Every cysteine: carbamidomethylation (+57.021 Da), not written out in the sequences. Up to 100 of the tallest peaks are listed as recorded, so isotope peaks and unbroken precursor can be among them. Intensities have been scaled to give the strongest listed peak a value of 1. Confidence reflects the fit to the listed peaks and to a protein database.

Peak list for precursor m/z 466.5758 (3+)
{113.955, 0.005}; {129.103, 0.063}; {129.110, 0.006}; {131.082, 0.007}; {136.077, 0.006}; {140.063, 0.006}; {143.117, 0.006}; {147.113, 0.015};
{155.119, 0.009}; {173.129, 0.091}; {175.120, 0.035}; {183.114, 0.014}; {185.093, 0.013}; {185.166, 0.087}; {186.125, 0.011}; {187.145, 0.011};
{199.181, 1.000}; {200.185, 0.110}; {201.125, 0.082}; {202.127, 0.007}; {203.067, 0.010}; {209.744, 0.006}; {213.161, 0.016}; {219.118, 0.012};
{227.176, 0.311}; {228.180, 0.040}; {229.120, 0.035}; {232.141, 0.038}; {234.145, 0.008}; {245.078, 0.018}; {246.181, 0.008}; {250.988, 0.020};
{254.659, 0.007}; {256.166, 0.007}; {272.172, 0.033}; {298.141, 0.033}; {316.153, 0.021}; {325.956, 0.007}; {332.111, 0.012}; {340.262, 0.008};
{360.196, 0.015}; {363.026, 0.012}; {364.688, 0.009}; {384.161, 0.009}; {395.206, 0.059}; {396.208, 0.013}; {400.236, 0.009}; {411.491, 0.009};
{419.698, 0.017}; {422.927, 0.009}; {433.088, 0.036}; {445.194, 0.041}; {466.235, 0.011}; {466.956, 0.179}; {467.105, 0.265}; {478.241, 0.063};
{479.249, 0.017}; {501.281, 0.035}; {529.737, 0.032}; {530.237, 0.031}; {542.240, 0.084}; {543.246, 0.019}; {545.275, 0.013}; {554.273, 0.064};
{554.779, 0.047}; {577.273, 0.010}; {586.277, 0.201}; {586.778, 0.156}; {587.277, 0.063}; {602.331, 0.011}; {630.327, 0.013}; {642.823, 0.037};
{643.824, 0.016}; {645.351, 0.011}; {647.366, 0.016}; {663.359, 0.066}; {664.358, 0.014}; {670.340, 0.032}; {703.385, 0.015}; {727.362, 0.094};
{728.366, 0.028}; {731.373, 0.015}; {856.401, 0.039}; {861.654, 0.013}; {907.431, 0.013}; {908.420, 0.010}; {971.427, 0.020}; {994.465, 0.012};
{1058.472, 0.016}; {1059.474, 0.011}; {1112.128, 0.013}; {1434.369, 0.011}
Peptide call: IILSDEGKM[Oxidation]YGR (secure)
PTMs: oxidation on M9
Theoretical neutral mass: 1396.7021 Da
Intensity explained: 73%
Measured neutral mass: 1396.706 Da
Fragment assignments: 175.120 -> y1, 232.141 -> y2, 395.206 -> y3, 542.240 -> y4, 670.340 -> y5, 727.362 -> y6, 856.401 -> y7, 971.427 -> y8, 1058.472 -> y9, 529.737 -> y9^2, 586.277 -> y10^2, 642.823 -> y11^2, 227.176 -> b2, 340.262 -> b3, 478.241 -> y4-64, 663.359 -> y6-64, 419.698 -> y7-18^2, 907.431 -> y8-64, 994.465 -> y9-64, 554.273 -> y10-64^2, 577.273 -> y10-18^2, 199.181 -> a2, 173.129 -> internal-LS-28, 183.114 -> internal-LS-18, 186.125 -> internal-GK, 201.125 -> internal-LS, 203.067 -> internal-SD, 245.078 -> internal-DE, 298.141 -> internal-LSD-18, 316.153 -> internal-LSD, 332.111 -> internal-SDE, 445.194 -> internal-LSDE, 136.077 -> Y immonium, 200.185 -> a2 M+1, 202.127 -> internal-LS M+1, 228.180 -> b2 M+1, 396.208 -> y3 M+1, 530.237 -> y9^2 M+1, 543.246 -> y4 M+1, 554.779 -> y10-64^2 M+1, 586.778 -> y10^2 M+1, 587.277 -> y10^2 M+2, 664.358 -> y6-64 M+1, 728.366 -> y6 M+1, 1059.474 -> y9 M+1

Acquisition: The sample was obtained from Homo sapiens. Proteolytic enzyme: trypsin. The technique used to fragment the peptides was HCD.